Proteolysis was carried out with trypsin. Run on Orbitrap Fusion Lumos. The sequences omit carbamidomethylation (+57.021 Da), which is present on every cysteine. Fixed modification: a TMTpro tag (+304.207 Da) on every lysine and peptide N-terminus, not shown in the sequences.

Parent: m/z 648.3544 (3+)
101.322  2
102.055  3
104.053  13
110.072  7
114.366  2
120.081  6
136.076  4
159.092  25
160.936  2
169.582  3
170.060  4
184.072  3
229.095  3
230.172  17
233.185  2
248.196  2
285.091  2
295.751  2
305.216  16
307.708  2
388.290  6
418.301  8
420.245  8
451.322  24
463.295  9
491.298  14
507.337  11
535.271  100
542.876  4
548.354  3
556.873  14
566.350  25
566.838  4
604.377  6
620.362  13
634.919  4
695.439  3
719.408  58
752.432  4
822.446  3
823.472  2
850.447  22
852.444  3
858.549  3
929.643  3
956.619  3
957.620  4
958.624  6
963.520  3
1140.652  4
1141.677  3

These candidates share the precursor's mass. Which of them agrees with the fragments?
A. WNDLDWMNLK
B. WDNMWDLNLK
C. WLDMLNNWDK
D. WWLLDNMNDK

The answer is C. b and y ions matched to peaks: 2 for A, 2 for B, 8 for C and 3 for D.

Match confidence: high
Marked peaks: 104.053 imm. M; 159.092 imm. W; 229.095 NN internal; 305.216 whole tag; 451.322 y1; 463.295 a1; 491.298 b1; 566.350 y2; 604.377 b2; 719.408 b3; 752.432 y3; 850.447 b4; 963.520 b5